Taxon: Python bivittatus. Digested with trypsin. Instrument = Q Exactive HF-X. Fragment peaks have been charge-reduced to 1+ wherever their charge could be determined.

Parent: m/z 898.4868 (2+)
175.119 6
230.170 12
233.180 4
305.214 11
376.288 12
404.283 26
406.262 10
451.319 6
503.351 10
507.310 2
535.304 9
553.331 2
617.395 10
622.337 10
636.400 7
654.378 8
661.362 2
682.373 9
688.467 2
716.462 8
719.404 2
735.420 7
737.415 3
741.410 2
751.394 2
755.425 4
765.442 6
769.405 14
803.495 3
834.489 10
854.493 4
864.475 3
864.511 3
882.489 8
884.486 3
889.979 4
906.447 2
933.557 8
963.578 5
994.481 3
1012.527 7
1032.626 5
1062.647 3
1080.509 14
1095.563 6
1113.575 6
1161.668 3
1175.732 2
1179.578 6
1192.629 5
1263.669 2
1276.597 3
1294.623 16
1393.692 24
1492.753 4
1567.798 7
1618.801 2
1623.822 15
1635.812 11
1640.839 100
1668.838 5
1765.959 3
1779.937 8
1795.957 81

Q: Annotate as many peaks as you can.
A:
175.119 → y1
305.214 → whole tag
376.288 → a1
404.283 → b1
503.351 → b2
617.395 → b3
661.362 → y7
688.467 → a4
716.462 → b4
803.495 → b5
889.979 → prec-NH3^2+
906.447 → y9
1080.509 → y11
1179.578 → y12
1192.629 → b9
1263.669 → b10
1276.597 → y13-NH3
1795.957 → prec

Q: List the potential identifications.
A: [TMTpro]-VVNVSSMNGASALSR, secure

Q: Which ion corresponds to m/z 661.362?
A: m/z 661.362 is y7: the last 7 residues (GASALSR), charge 1+.

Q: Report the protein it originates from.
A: carbonyl reductase (NADPH) (LOC103066276, A0A9F2N6T7), residues 134 to 148.

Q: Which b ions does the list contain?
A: b1, b2, b3, b4, b5, b9 and b10.

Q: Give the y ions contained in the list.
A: y1, y7, y9, y11 and y12.